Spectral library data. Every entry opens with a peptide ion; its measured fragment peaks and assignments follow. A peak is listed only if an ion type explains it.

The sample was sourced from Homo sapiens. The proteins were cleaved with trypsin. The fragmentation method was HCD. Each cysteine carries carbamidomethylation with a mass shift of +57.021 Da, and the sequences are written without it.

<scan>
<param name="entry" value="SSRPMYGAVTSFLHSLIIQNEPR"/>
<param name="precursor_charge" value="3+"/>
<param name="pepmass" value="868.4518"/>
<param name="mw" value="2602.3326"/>
<mz>110.0716 120.0810 175.1185 225.0981 251.1505 255.1445 272.1714 331.1720 338.1816 425.6977 451.2700 475.2317 515.2563 516.7502 525.7555 560.2657 594.8270 603.8337 633.8030 634.2971 643.3145 660.3738 756.4003 767.8768 777.4172 802.3882 802.8900 811.3937 850.3840 858.9306 862.4474 921.4633 924.4799 949.4582 982.5662 1045.0513 1050.5056 1069.5994 1119.5239 1137.0984 1166.5917 1206.6582 1256.6096 1284.6075 1319.7462 1369.6899 1397.6885 1553.8414</mz>
<intensity>47 20 5 11 5 9 58 15 6 6 5 10 9 5 9 12 11 30 9 7 22 5 47 27 3 18 20 36 18 22 24 4 18 16 46 4 5 100 12 5 8 48 11 22 10 26 49 3</intensity>
<ion>"imm H" "imm F" "y(1)" "int HS" "int LH" "y(2)-NH3" "y(2)" "b(3)" "int LHS" "b(8)²⁺" "int LHSL" "b(9)²⁺" "y(4)" "b(10)-H2O²⁺" "b(10)²⁺" "b(11)-H2O²⁺" "y(10)-H2O²⁺" "y(10)²⁺" "b(12)-H2O²⁺" "b(12)-NH3²⁺" "y(5)" "y(11)²⁺" "y(6)" "b(14)²⁺" "y(13)²⁺" "b(15)-H2O²⁺" "b(15)-H2O²⁺ isotope" "b(15)²⁺" "b(8)" "b(16)-H2O²⁺" "precursor-H2O³⁺" "a(9)" "b(17)²⁺" "b(9)" "y(8)" "b(19)²⁺" "b(10)" "y(9)" "b(11)-H2O" "y(20)²⁺" "b(21)²⁺" "y(10)" "a(12)" "b(12)" "y(11)" "a(13)" "b(13)" "y(13)"</ion>
</scan>
ID confidence: 99%

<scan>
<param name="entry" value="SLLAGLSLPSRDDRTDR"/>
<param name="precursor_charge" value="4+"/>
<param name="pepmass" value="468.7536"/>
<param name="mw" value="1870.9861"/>
<mz>143.1178 157.1337 171.1132 173.1287 175.1191 185.1285 201.1235 242.1501 274.1512 314.2073 331.6646 373.1832 391.1956 477.5808 488.2113 496.5887 520.2698 550.2631 557.9660 558.2986 650.3224 650.8186 735.3802 735.8777 770.8976</mz>
<intensity>5 13 2 100 34 7 31 3 21 6 73 2 2 2 8 11 21 2 10 13 6 8 5 7 5</intensity>
<ion>"int GL-CO" "int LA-CO" "int GL" "a(2)" "y(1)" "int LA" "b(2)" "int LAG" "y(4)²⁺" "b(3)" "y(5)²⁺" "y(9)³⁺" "y(3)" "y(12)³⁺" "int DDRT" "y(13)³⁺" "y(14)³⁺" "y(9)-H2O²⁺" "y(15)³⁺" "y(15)³⁺ isotope" "y(11)-H2O²⁺" "y(11)-NH3²⁺" "y(13)-H2O²⁺" "y(13)-H2O²⁺ isotope" "y(14)-H2O²⁺"</ion>
</scan>
ID confidence: 99%